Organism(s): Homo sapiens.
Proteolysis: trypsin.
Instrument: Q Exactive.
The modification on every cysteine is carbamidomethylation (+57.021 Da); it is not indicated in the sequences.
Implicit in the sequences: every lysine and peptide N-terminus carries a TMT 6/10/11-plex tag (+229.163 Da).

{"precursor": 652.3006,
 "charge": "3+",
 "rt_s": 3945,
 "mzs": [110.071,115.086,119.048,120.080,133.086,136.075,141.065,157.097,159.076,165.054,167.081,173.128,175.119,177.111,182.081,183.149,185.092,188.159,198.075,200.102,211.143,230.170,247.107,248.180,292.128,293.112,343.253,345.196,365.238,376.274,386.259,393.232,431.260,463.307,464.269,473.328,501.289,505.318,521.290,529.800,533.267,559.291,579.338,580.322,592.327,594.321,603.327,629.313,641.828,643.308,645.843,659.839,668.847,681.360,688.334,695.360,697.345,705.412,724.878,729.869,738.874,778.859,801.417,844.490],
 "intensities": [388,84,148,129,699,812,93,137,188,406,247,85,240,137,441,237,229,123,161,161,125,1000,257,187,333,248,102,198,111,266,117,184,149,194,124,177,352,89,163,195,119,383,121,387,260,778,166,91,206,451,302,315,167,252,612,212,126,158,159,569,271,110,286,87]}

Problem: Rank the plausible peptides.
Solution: YAGALRAS[+79.9663]GEMASAQY (very strong)

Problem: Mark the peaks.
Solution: 230.170 intact tag, 136.075 Imm-Y, 594.321 b10-H3PO4++, 643.308 b10++, 182.081 y1, 501.289 b8-H3PO4++, 292.128 y2-H2O, 659.839 b11-H3PO4++, 738.874 b13-H3PO4++, 592.327 b4, 293.112 y2-NH3, 695.360 b12-H3PO4++, 529.800 b9-H3PO4++, 393.232 b1, 521.290 b3, 200.102 AGA internal, 705.412 b5, 431.260 b6++, 464.269 b2, 365.238 a1, 778.859 b13-H2O++, 844.490 b6-NH3

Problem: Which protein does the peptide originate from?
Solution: Ubiquitin carboxyl-terminal hydrolase 14 (USP14, P54578), residues 136 to 151.

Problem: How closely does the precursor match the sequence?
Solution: Error in ppm: -3.0 (calculated m/z 652.3026).